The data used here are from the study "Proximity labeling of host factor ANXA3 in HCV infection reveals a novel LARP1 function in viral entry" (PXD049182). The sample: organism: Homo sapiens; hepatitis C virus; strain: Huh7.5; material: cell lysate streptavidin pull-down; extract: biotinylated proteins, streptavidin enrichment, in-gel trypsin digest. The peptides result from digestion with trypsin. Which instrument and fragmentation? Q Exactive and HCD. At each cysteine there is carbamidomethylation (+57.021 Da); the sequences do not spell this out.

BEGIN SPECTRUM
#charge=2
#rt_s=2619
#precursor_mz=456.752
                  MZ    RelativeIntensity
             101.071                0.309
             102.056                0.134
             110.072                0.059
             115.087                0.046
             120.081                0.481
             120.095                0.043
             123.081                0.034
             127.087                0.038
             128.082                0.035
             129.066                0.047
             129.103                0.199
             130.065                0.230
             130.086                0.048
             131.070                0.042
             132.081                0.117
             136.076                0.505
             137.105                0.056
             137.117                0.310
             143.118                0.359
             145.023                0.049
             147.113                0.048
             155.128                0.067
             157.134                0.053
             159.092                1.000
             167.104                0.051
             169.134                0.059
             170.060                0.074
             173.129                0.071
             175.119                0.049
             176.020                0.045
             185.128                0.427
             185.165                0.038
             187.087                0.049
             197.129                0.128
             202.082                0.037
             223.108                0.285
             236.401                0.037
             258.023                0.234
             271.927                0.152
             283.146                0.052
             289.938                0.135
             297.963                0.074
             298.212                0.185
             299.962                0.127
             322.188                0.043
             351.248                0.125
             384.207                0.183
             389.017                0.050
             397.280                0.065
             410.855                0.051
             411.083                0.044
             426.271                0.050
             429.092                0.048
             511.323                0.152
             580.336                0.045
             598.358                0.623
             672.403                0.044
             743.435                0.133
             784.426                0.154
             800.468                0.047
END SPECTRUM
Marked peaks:
- 185.128: y1 +R(+10)
- 298.212: y2 +L
- 397.280: y3 +V
- 511.323: y4 +N
- 598.358: y5 +S
- 784.426: y6 +W
- 129.066: b2 +GA
- 580.336: y5-18
- 384.207: y6-17^2
- 101.071: a2
- 159.092: W immonium
Best match: GAWSNVLR(+10)
Est. probability: 99%
PTMs: a heavy SILAC label on R8; Matched intensity: 38%; Neutral mass: 911.489 Da; Order not shown by the fragments: G1-A2